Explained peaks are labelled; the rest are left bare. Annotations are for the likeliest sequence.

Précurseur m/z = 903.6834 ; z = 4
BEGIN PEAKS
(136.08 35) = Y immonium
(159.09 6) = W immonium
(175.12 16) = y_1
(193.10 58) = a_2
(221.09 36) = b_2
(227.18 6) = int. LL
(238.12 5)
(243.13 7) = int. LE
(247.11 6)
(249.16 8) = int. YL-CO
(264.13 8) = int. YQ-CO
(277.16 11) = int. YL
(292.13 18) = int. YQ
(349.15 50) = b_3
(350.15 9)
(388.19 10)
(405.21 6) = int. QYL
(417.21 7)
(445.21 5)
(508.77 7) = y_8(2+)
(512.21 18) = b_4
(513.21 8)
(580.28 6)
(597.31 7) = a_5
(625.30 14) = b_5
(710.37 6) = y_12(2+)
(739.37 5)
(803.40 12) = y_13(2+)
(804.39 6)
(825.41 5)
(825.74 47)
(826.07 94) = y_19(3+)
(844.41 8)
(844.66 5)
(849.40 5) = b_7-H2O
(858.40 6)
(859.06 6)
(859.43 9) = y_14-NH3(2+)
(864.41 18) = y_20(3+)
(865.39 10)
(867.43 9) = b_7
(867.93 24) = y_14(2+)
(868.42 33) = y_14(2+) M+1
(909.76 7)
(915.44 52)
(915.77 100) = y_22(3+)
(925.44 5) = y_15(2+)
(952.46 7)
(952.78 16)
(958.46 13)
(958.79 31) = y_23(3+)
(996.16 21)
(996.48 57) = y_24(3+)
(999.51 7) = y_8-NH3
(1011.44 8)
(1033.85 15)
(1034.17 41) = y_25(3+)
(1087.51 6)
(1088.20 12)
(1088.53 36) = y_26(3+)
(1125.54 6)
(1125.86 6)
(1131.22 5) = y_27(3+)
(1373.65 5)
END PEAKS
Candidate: GYQYLLEPGDFRHWN[Deamidated]EWGAFQPQMQ[Deamidated]SLRR
Certainty: 50%
Other possibilities: GYQYLLEPGDFRHWN[Deamidated]EWGAFQPQ[Deamidated]MQSLRR - 45%
From protein: Beta-crystallin B1 (CRYBB1, P53674)
Location: 203-231
Neutral mass: 3610.704 Da

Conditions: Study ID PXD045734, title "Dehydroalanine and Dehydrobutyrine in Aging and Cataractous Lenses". Sample: Homo sapiens. Lens regions homogenized and split into water-soluble, urea-soluble and urea-insoluble fractions; reduced, alkylated, trypsin-digested, STAGE-tip cleaned; nanoLC C18 90-min gradient, Q Exactive Plus, data-dependent HCD MS/MS. Sample conditions: material: lens fiber cells; extract: urea-insoluble fraction; lens region: inner nucleus. Enzymatic digestion was performed using trypsin. Acquired with HCD fragmentation.